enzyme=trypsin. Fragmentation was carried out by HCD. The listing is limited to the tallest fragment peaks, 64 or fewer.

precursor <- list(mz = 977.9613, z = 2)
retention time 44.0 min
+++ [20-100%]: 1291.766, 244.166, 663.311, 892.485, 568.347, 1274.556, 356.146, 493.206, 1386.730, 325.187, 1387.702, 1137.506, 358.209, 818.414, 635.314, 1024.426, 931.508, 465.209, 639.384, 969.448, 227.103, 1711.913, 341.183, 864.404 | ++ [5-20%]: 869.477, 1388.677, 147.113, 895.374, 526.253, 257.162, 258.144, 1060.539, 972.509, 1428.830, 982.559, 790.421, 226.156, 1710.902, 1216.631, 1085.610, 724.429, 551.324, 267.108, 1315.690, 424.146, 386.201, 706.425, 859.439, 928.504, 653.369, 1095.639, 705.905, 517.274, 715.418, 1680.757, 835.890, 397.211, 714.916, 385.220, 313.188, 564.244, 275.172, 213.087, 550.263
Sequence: GGLGPDALHLESC[+57.0215]MNQQK
Confidence: 99%
Mods: carbamidomethylation on C13
Chemical formula: C80H131N25O28S2
Bonds covered: 9 of 17
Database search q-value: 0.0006
Measured neutral mass: 1953.908 Da
Residues whose order the peaks leave open: G1-L3, P5-L8, S12-M14, N15-Q16
Ion assignments:
147.113 → y1
275.172 → y2
517.274 → y4
895.374 → y7
1024.426 → y8
1137.506 → y9
1274.556 → y10
835.890 → y14^2+
864.404 → y15^2+
818.414 → b9
931.508 → b10
1060.539 → b11
1680.757 → b16
257.162 → y2-H2O
258.144 → y2-NH3
385.220 → y3-H2O
386.201 → y3-NH3
550.263 → b7-H2O
790.421 → a9
969.448 → parent-NH3^2+
325.187 → int(GLGP)
397.211 → int(PDAL)